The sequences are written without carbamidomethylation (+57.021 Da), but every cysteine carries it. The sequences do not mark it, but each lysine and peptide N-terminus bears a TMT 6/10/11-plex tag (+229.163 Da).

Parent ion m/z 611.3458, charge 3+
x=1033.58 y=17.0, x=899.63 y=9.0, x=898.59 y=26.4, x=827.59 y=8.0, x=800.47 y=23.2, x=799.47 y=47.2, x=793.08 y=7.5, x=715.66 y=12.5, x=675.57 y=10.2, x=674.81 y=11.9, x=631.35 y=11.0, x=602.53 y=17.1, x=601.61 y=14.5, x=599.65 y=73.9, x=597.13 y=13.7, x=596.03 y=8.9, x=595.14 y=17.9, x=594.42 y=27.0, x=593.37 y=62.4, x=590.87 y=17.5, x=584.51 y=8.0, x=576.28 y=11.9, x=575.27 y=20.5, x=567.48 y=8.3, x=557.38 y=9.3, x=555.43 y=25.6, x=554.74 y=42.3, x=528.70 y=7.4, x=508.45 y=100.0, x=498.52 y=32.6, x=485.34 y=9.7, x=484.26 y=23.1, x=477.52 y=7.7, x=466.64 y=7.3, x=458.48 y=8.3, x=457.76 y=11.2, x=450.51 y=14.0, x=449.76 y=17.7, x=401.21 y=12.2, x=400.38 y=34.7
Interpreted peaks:
mz,ion
400.38,y7^2
484.26,y4
485.34,y4 13C
508.45,b7-H2O^2
601.61,b9^2
631.35,y5
674.81,b10^2
799.47,y7
800.47,y7 13C
1033.58,b7
Best hit: LFEVLTTPAFPPDR
Assignment confidence: 0.90
Modifications: only the fixed ones; Formula: C84[13C]4H135N18[15N]O23; Share of listed intensity explained: 34%; Taxon: Synechococcus elongatus; Order taken from the database: L1-T7, P8-A9, P11-R14

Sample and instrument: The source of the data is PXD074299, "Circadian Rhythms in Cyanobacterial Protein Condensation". The sample was obtained from Synechococcus elongatus PCC 7942 = FACHB-805. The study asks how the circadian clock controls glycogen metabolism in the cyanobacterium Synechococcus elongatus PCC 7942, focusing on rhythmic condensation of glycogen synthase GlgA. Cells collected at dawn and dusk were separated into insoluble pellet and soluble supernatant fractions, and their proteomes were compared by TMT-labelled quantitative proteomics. Experimental condition: strain: PCC 7942; time: dawn; extract: soluble supernatant fraction. Enzyme: trypsin. The spectra come from Orbitrap Fusion Lumos, and fragmentation was by CID. Fragment tolerance: 0.5 m/z.